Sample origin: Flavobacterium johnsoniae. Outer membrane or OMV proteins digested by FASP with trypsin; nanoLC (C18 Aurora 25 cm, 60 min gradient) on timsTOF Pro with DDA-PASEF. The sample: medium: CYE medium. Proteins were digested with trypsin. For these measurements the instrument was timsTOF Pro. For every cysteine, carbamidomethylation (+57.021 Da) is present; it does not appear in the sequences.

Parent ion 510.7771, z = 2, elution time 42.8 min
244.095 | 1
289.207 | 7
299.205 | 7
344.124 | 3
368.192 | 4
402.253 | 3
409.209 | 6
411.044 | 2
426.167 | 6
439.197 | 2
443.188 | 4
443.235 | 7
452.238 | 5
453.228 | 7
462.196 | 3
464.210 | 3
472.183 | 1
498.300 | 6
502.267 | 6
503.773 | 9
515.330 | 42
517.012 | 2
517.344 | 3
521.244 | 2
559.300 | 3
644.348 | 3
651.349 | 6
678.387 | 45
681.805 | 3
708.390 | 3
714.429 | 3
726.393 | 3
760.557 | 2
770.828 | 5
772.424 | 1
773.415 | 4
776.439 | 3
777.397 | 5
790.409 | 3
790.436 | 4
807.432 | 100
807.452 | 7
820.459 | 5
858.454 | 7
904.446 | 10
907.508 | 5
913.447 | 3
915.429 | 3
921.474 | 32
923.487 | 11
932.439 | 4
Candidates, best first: {"VNEYLNLR": "very high"}
Modifications: none | Elemental formula: C45H73N13O14 | Theoretical neutral mass: 1019.5400 Da | Precursor error: -0.3 ppm | Intensity explained: 59% | Neutral mass: 1019.540 Da
Marked peaks:
244.095 | 1 "unknown"
289.207 | 7 "unknown"
299.205 | 7 "unknown"
344.124 | 3 "unknown"
368.192 | 4 "unknown"
402.253 | 3 "y3+"
409.209 | 6 "unknown"
411.044 | 2 "unknown"
426.167 | 6 "unknown"
439.197 | 2 "unknown"
443.188 | 4 "unknown"
443.235 | 7 "unknown"
452.238 | 5 "y7-H2O++"
453.228 | 7 "unknown"
462.196 | 3 "unknown"
464.210 | 3 "unknown"
472.183 | 1 "unknown"
498.300 | 6 "y4-NH3+"
502.267 | 6 "precursor-NH3++"
503.773 | 9 "unknown"
515.330 | 42 "y4+"
517.012 | 2 "unknown"
517.344 | 3 "unknown"
521.244 | 2 "unknown"
559.300 | 3 "unknown"
644.348 | 3 "unknown"
651.349 | 6 "unknown"
678.387 | 45 "y5+"
681.805 | 3 "unknown"
708.390 | 3 "unknown"
714.429 | 3 "unknown"
726.393 | 3 "unknown"
760.557 | 2 "unknown"
770.828 | 5 "unknown"
772.424 | 1 "unknown"
773.415 | 4 "unknown"
776.439 | 3 "unknown"
777.397 | 5 "unknown"
790.409 | 3 "y6-NH3+"
790.436 | 4 "unknown"
807.432 | 100 "y6+"
807.452 | 7 "unknown"
820.459 | 5 "unknown"
858.454 | 7 "unknown"
904.446 | 10 "y7-NH3+"
907.508 | 5 "unknown"
913.447 | 3 "unknown"
915.429 | 3 "unknown"
921.474 | 32 "y7+"
923.487 | 11 "unknown"
932.439 | 4 "unknown"